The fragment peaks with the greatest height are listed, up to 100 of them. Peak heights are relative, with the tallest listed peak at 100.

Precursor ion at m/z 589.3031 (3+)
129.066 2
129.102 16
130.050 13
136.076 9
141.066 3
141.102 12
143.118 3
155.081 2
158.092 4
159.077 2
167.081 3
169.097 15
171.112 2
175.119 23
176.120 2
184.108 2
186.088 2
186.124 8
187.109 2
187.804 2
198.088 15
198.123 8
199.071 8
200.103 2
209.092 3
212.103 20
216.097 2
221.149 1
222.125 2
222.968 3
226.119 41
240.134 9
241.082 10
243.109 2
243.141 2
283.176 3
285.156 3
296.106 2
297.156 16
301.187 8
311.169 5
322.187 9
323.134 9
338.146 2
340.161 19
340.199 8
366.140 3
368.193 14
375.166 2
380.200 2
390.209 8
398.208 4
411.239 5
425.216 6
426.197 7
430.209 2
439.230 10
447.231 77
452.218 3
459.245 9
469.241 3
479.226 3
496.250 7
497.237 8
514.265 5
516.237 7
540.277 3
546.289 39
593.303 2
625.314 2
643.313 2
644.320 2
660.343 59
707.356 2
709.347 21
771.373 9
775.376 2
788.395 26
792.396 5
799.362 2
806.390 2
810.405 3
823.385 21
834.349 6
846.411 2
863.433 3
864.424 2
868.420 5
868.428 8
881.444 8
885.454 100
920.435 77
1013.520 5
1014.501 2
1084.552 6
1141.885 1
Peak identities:
- y1 +R, 175.119
- y3 +SQ, 390.209
- y4 +G, 447.231
- y5 +V, 546.289
- y6 +N, 660.343
- y7 +Q, 788.395
- y8 +P, 885.454
- y10 +GA, 1013.520
- y11 +A, 1084.552
- b2 +GT, 159.077
- b3 +G, 216.097
- b6 +LNA, 514.265
- b10, 810.405
- b11 +A, 881.444
- y1-NH3, 158.092
- y4-NH3, 430.209
- y6-NH3, 643.313
- y7-NH3, 771.373
- y8-NH3, 868.428
- y18-NH3++, 846.411
- b2-H2O, 141.066
- b3-H2O, 198.088
- b4-H2O, 311.169
- b5-H2O, 425.216
- b5-NH3, 426.197
- b6-H2O, 496.250
- b6-NH3, 497.237
- b7-H2O, 593.303
- b10-H2O, 792.396
- b11-H2O, 863.433
- b11-NH3, 864.424
- int. AG, 129.066
- int. AP-CO, 141.102
- int. GL-CO, 143.118
- int. AP, 169.097
- int. GL, 171.112
- int. NA, 186.088
- int. PQ-CO, 198.123
- int. AAG, 200.103
- int. PQ, 226.119
- int. APA, 240.134
- int. QN, 243.109
- int. GLN, 285.156
- int. APQ, 297.156
- int. PQN, 340.161
- int. PAAGA, 368.193
- int. PQNV, 439.230
- y1 isotope, 176.120
Suggested sequence: GTGLNAPAAGAPQNVGSQR [confident]
PTMs: none; Chemical formula: C72H120N26O26; Calculated mass: 1764.8867 Da; Precursor error: +0.4 ppm; Intensity explained: 65%; Cleavages seen: 13 of 18; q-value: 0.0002; Source protein: Luciferase-like domain-containing protein (BJF96_g5034, A0A2J8CJR5); Position in protein: 258-276; Species: Verticillium dahliae; Measured neutral mass: 1764.887 Da

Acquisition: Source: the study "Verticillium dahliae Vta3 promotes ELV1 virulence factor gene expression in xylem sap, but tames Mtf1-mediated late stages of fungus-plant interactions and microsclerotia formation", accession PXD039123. The sample was obtained from Verticillium dahliae JR2. Conditions of this sample: strain: JR2; material: mycelium; medium: potato dextrose medium; time: 5 days growth; extract: GFP-Trap pull-down eluate. enzyme=trypsin. Acquisition was done on Q Exactive HF. The software merged each recognised isotope cluster into one peak at charge 1.